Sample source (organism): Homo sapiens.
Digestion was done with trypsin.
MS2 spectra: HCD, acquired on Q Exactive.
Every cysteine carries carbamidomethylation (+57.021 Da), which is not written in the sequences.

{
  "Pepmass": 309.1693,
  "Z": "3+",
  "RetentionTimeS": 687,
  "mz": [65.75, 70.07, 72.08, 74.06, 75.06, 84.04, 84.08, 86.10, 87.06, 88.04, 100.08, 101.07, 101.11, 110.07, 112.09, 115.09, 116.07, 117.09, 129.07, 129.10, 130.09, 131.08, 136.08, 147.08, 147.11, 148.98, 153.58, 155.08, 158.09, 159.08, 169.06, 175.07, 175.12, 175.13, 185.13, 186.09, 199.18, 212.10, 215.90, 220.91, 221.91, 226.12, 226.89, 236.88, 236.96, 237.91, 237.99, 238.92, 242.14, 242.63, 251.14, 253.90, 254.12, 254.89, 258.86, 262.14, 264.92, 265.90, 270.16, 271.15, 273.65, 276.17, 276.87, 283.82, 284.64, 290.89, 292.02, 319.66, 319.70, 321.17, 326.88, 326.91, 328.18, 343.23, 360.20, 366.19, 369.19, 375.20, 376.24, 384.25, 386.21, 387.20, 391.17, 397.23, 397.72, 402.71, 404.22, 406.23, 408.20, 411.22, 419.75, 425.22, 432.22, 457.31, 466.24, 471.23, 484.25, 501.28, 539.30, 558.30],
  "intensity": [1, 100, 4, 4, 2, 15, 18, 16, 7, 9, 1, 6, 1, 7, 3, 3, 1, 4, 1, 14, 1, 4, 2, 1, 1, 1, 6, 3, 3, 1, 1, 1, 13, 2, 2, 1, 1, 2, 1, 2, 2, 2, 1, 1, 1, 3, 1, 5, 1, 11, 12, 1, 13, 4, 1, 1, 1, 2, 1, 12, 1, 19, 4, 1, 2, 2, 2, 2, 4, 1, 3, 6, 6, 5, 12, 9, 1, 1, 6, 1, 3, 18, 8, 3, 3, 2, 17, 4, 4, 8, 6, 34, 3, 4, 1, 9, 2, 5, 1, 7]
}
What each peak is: {"y1 +R": 175.12, "y2 +T": 276.17, "y3 +Q": 404.22, "y4 +P": 501.28, "y4^2": 251.14, "y5 +G": 558.30, "y6^2 +P": 328.18, "y7^2 +R": 406.23, "b2 +NR": 271.15, "b4 +PG": 425.22, "y1-NH3": 158.09, "y3-H2O": 386.21, "y3-NH3": 387.20, "y4-NH3": 484.25, "y4-H2O^2": 242.14, "y4-NH3^2": 242.63, "y6-NH3^2": 319.66, "y7-H2O^2": 397.23, "y7-NH3^2": 397.72, "b2-NH3": 254.12, "b4-NH3": 408.20, "a1": 87.06, "internal PG": 155.08, "internal PQ": 226.12, "imm. P": 70.07, "imm. T": 74.06, "imm. Q-NH3": 84.04, "imm. Q": 101.07, "imm. R-NH3": 112.09}
Putative peptide: NRPGPQTR (confident)
PTMs: none; Molecular formula: C37H64N16O12; Error: -3.1 ppm; Bonds covered: 7 of 7; Precursor neutral mass: 924.486 Da; Stretches of unproven order: none